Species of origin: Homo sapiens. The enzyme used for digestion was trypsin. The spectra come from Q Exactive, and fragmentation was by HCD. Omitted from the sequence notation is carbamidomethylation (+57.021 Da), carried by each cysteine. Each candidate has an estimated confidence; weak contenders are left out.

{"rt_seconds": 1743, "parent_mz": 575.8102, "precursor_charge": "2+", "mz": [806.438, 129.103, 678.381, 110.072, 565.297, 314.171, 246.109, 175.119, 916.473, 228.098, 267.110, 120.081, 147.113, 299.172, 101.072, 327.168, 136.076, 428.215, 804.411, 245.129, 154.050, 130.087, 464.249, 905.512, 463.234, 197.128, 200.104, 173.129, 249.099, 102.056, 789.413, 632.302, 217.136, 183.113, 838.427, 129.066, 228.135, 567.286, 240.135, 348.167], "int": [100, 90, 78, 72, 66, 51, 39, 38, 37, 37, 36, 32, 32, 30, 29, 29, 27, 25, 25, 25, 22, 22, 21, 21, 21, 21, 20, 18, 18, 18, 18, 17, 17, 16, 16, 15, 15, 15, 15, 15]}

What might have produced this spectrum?
SGTVQLTTTSR
Assignment confidence: 0.99
Runners-up: none close

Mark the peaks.
101.072 immonium Q, 175.119 y1, 228.098 b3-18, 245.129 y2-17, 246.109 b3, 327.168 b4-18, 464.249 y4, 565.297 y5, 678.381 y6, 789.413 y7-17, 806.438 y7, 905.512 y8

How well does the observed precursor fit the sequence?
Calc. m/z 575.8068, error +6.0 ppm.

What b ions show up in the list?
b3.

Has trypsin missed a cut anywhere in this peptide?
Missed sites: 0.